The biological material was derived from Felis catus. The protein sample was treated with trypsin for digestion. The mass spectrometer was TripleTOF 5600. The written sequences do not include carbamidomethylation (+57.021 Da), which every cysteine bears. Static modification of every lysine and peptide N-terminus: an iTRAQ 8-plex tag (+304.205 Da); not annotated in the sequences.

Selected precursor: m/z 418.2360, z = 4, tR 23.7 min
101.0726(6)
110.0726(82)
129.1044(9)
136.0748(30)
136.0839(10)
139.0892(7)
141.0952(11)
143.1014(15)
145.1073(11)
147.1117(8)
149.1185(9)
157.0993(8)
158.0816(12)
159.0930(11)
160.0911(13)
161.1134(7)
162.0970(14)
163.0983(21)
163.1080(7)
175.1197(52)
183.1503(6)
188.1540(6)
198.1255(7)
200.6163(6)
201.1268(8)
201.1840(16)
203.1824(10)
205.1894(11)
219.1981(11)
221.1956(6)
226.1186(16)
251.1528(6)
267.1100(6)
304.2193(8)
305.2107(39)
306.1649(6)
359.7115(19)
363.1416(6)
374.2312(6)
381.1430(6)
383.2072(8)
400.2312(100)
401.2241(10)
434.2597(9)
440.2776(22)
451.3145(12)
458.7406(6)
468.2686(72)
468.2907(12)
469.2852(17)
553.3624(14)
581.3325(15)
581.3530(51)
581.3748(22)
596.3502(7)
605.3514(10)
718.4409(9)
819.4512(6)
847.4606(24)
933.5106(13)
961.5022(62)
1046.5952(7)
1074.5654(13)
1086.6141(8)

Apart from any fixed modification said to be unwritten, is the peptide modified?
Negative.

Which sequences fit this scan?
YLHENLPVPQR (prob. 0.99)

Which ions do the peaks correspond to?
y1 175.1197
y3 400.2312
y3^2+ 200.6163
y5 596.3502
b1 468.2686
b2 581.3530
b3^2+ 359.7115
b4 847.4606
b5 961.5022
y3-NH3 383.2072
a1 440.2776
a2 553.3624
a5 933.5106
internal PQ 226.1186
internal HE 267.1100
imm. H 110.0726
imm. Y 136.0748
tag ion 305.2107

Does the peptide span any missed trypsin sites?
Zero missed sites.

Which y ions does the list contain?
y1, y3 and y5.